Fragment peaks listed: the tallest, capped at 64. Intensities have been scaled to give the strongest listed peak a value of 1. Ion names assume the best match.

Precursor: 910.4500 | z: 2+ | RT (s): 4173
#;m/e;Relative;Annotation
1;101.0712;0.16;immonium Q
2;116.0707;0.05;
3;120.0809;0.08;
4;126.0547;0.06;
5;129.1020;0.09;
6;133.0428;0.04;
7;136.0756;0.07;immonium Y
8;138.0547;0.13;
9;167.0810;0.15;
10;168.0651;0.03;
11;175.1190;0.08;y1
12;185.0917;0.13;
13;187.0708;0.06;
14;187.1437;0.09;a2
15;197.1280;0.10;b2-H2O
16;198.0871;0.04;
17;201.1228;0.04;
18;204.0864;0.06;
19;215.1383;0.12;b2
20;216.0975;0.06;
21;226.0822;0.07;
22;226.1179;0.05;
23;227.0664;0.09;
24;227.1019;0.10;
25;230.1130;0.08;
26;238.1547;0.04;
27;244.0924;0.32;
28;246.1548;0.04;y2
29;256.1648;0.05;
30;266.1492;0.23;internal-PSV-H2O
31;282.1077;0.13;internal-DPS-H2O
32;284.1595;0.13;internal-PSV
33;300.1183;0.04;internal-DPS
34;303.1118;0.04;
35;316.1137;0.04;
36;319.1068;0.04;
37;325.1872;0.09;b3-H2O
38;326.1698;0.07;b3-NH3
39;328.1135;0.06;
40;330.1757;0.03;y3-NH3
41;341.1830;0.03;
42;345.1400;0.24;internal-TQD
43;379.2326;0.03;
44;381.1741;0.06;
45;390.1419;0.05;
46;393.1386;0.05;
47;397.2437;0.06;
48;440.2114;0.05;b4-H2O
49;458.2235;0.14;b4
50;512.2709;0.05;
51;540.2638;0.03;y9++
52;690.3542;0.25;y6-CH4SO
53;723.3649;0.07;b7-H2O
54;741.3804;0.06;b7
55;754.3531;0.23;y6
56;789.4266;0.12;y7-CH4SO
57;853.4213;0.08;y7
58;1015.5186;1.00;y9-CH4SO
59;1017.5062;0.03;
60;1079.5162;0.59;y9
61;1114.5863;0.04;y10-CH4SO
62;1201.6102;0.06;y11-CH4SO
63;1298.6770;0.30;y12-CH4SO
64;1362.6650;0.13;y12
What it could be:
- LTQDPSVPEVPYM(+15.99)TAR, 90%
Elemental formula: C79H126N20O27S
Theoretical neutral mass: 1818.8822 Da
Precursor mass error: +1.8 ppm
Matched intensity: 67%
Peptide ends: one end was not made by the enzyme
Order not shown by the fragments: L1-T2, Q3-D4, P5-V7, P8-E9, P11-T14

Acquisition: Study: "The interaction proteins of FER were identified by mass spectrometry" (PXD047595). Sample from Arabidopsis thaliana. Recorded for this sample: genotype: FER-GFP transgenic; treatment: FER-GFP pull-down. Enzyme: trypsin. Precursors were fragmented using HCD; instrument: Q Exactive Plus.